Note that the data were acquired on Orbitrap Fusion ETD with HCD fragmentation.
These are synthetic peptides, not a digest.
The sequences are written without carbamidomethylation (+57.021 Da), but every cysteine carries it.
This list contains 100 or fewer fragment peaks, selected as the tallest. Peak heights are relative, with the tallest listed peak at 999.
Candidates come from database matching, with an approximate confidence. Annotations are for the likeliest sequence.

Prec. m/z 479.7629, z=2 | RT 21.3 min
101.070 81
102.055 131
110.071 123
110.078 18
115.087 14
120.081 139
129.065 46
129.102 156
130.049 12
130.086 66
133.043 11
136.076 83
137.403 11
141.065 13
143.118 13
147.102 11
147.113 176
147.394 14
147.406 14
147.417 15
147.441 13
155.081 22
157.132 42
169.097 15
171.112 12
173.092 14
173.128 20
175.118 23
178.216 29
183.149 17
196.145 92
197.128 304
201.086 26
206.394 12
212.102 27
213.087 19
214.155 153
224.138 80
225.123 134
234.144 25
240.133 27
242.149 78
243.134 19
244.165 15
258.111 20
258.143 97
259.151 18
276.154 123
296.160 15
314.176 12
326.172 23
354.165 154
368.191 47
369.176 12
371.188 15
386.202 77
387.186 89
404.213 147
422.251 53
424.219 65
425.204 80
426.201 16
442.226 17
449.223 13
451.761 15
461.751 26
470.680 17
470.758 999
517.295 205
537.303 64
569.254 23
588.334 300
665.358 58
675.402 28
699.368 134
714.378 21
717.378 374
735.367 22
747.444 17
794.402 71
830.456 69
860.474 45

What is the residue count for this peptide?
It has 8 residues.

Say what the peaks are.
y1 +K 147.113 | y2 +E 276.154 | y3 +Q 404.213 | y4 +L 517.295 | y4^2+ 259.151 | y5 +A 588.334 | y6 +E 717.378 | y7 +L 830.456 | b2 +QL 242.149 | b3 +E 371.188 | b4 +A 442.226 | y1-H2O 129.102 | y1-NH3 130.086 | y2-H2O 258.143 | y3-H2O 386.202 | y3-NH3 387.186 | y6-H2O 699.368 | b2-H2O 224.138 | b2-NH3 225.123 | b3-NH3 354.165 | b4-H2O 424.219 | b4-NH3 425.204 | b5-H2O 537.303 | b6-H2O 665.358 | b7-H2O 794.402 | a1 101.070 | a2 214.155 | prec-H2O^2+ 470.758 | int(EA-CO) 173.092 | int(EA) 201.086 | int(LE) 243.134 | int(QE) 258.111 | int(LEA-H2O) 296.160 | int(LEA) 314.176 | E immonium 102.055 | b4-NH3 isotope 426.201

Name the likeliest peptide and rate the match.
QLEALQEK
Est. probability: 99%

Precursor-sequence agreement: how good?
That is an error of -1.9 ppm, since the calculated m/z is 479.7638.

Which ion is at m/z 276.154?
Ion: y2. m/z: 276.154. Corresponds to the last 2 residues (EK), charge 1+.

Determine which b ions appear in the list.
b2, b3 and b4.